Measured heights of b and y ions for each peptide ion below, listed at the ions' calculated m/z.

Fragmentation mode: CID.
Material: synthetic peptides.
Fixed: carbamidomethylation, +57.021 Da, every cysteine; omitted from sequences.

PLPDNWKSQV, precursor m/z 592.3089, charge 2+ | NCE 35
211.144 7 b2
246.145 3 y2
333.177 12 y3
426.224 22 b7(2+)
438.714 1 y7(2+)
461.272 4 y4
469.740 23 b8(2+)
487.241 4 y8(2+)
533.769 100 b9(2+)
537.267 3 b5
543.783 18 y9(2+)
723.346 14 b6
851.441 40 b7
938.473 16 b8
973.474 13 y8
1066.532 8 b9
1086.558 2 y9

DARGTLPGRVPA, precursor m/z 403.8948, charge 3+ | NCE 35
298.679 100 y6(2+)
307.666 18 b6(2+)
355.221 1 y7(2+)
356.193 5 b7(2+)
499.299 5 y5
501.242 3 b5
512.307 5 y10(2+)
596.352 29 y6
614.326 44 b6

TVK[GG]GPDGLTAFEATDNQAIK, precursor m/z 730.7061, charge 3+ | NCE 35
260.197 11 y2
331.234 14 y3
356.685 3 b6(2+)
385.196 5 b7(2+)
395.209 4 y7(2+)
430.727 6 y8(2+)
441.738 6 b8(2+)
443.261 29 b3
459.293 18 y4
492.261 7 b9(2+)
495.249 3 y9(2+)
500.283 8 b4
527.780 14 b10(2+)
568.783 14 y10(2+)
573.336 36 y5
597.336 5 b5
601.314 44 b11(2+)
604.301 7 y11(2+)
654.825 10 y12(2+)
665.836 51 b12(2+)
688.362 87 y6
701.354 46 b13(2+)
711.367 13 y13(2+)
712.362 45 b6
739.878 4 y14(2+)
751.878 18 b14(2+)
769.384 4 b7
789.410 94 y7
797.391 4 y15(2+)
809.391 50 b15(2+)
845.918 9 y16(2+)
860.447 89 y8
866.413 30 b16(2+)
874.429 23 y17(2+)
882.468 20 b8
930.442 19 b17(2+)
965.961 21 b18(2+)
983.516 14 b9
989.490 48 y9
995.497 39 y18(2+)
1022.503 100 b19(2+)
1045.032 24 y19(2+)
1054.553 25 b10
1136.558 18 y10
1201.621 13 b11
1207.595 3 y11
1330.664 5 b12
1401.701 1 b13

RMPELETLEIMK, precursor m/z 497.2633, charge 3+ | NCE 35
147.113 6 y1
257.626 6 b4(2+)
278.153 6 y2
288.149 3 b2
314.168 6 b5(2+)
367.709 15 y6(2+)
378.689 53 b6(2+)
391.237 9 y3
429.213 21 b7(2+)
432.231 6 y7(2+)
485.755 100 b8(2+)
488.773 47 y8(2+)
514.244 32 b4
520.280 18 y4
550.276 9 b9(2+)
606.818 12 b10(2+)
627.328 21 b5
633.364 18 y5
667.341 3 y11(2+)
672.339 29 b11(2+)
734.412 35 y6
756.371 12 b6
863.454 9 y7

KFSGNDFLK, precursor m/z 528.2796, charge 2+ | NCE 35
260.197 6 y2
276.171 11 b2
363.203 2 b3
398.685 3 b7(2+)
407.265 38 y3
455.227 5 b8(2+)
464.232 5 y8(2+)
522.292 11 y4
636.335 2 y5
649.294 30 b6
693.357 9 y6
780.389 73 y7
796.362 9 b7
909.446 27 b8
927.457 100 y8

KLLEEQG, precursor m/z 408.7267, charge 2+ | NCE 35
204.098 11 y2
242.186 15 b2
242.660 2 b4(2+)
307.181 1 b5(2+)
333.140 19 y3
355.270 59 b3
371.211 100 b6(2+)
462.183 27 y4
484.313 41 b4
575.267 14 y5
613.356 29 b5
741.414 14 b6

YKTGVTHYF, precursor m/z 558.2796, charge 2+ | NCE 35
166.086 2 y1
275.155 6 b5(2+)
292.166 45 b2
329.150 12 y2
393.213 11 b3
394.208 5 b7(2+)
450.235 2 b4
466.208 24 y3
475.740 78 b8(2+)
476.748 9 y8(2+)
549.303 100 b5
567.256 8 y4
650.351 3 b6
666.325 3 y5
723.346 19 y6
787.410 18 b7
824.394 74 y7
950.473 4 b8

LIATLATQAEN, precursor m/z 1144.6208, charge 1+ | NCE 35
399.260 3 b4
461.199 2 y4
512.344 8 b5
562.247 11 y5
583.381 21 b6
633.284 10 y6
684.429 20 b7
746.368 8 y7
812.488 83 b8
847.416 29 y8
883.525 100 b9
918.453 13 y9
1012.567 88 b10

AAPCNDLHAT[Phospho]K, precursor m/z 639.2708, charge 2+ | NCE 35
519.707 43 y8(2+)
536.223 2 y4
568.234 100 y9(2+)
603.752 1 y10(2+)
878.377 1 y7
879.378 1 b8
950.415 1 b9
1135.460 2 y9

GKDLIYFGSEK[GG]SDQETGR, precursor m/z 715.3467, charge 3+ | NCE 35
232.140 5 y2
295.648 2 y5(2+)
301.151 9 b3
333.188 15 y3
396.678 7 y7(2+)
414.235 12 b4
462.231 15 y4
491.256 1 b9(2+)
517.747 21 y8(2+)
527.319 37 b5
555.777 2 b10(2+)
582.268 5 y9(2+)
590.289 32 y5
625.784 14 y10(2+)
654.295 64 y11(2+)
676.846 9 b11(2+)
690.382 32 b6
705.316 26 y6
720.362 1 b12(2+)
727.829 38 y12(2+)
777.875 17 b13(2+)
792.348 77 y7
809.361 100 y13(2+)
837.451 31 b7
841.905 5 b14(2+)
865.903 35 y14(2+)
894.472 6 b8
906.426 4 b15(2+)
922.445 33 y15(2+)
956.950 2 b16(2+)
979.958 39 y16(2+)
981.504 6 b9
985.461 3 b17(2+)
1034.486 12 y8
1110.547 7 b10
1163.529 4 y9
1250.561 3 y10
1307.582 6 y11
1454.651 2 y12

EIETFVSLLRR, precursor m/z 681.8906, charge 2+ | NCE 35
445.782 5 y7(2+)
473.224 5 b4
496.306 84 y8(2+)
560.827 11 y9(2+)
617.369 100 y10(2+)
644.420 11 y5
743.489 11 y6
1188.662 42 b10